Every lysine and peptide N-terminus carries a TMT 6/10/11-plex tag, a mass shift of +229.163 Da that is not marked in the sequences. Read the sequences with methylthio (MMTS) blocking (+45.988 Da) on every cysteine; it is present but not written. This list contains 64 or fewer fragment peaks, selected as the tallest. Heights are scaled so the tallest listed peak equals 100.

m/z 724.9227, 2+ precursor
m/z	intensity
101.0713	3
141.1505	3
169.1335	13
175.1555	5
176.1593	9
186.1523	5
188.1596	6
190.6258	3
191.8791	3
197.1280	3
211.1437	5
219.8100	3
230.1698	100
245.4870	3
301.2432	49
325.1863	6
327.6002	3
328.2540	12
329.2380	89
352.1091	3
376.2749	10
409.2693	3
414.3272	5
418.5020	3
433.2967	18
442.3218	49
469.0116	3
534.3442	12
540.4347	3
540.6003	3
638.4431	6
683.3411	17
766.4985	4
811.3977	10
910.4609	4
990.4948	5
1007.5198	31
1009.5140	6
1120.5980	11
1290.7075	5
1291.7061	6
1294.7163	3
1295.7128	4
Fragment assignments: y1 at 376.27, y2 at 433.30, y3 at 534.34, y4 at 683.34, y5 at 811.40, y6 at 910.46, y7 at 1007.52, y8 at 1120.60, b1 at 329.24, b2 at 442.32, b4 at 638.44, b5 at 766.50, y7-NH3 at 990.49, a1 at 301.24, a2 at 414.33, int PV-CO at 169.13, int PV at 197.13, int LP at 211.14, int PVQ at 325.19, immonium Q at 101.07, intact tag at 230.17
Sequence: VLPVQCTGK
Estimated confidence: 99%
Calculated monoisotopic mass: 1447.8297 Da
Mass error: +0.8 ppm
Matched intensity: 83%
Backbone bonds with an ion: 8 of 8
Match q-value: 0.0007
Source protein: Sodium/potassium-transporting ATPase subunit beta-1 (ATP1B1, Q9TT37)
Species: Oryctolagus cuniculus
Peptide ends: one end was not made by the enzyme

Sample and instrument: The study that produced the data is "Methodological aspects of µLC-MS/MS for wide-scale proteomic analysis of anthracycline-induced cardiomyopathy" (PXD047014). Species: Oryctolagus cuniculus. Digestion was done with trypsin. Run on Q Exactive, fragmented with HCD.